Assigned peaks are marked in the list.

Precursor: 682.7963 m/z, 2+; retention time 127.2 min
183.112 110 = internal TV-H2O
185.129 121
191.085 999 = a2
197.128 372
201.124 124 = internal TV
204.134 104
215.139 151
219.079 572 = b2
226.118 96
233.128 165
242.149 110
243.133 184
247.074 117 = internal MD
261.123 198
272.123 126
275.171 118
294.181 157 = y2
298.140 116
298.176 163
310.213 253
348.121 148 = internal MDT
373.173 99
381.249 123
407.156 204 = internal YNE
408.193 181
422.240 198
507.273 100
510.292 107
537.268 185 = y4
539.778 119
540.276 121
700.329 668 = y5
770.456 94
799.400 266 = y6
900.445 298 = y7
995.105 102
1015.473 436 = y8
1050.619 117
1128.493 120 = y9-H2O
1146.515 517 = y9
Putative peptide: SMMDTVYNEFK
Confidence: confident
Modified residues: none
Calculated monoisotopic mass: 1363.5788 Da
Mass error: -0.6 ppm
Intensity explained: 57%
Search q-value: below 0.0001
From protein: Sulfite reductase, dissimilatory-type, beta subunit (dsrB-1, Q8KE39)

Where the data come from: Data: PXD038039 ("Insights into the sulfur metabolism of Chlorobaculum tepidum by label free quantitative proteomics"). Sample species: Chlorobaculum tepidum TLS. Recorded for this sample: material: whole cell lysate; time: 40 hours post incubation. Protein cleavage by trypsin. Ions fragmented via HCD.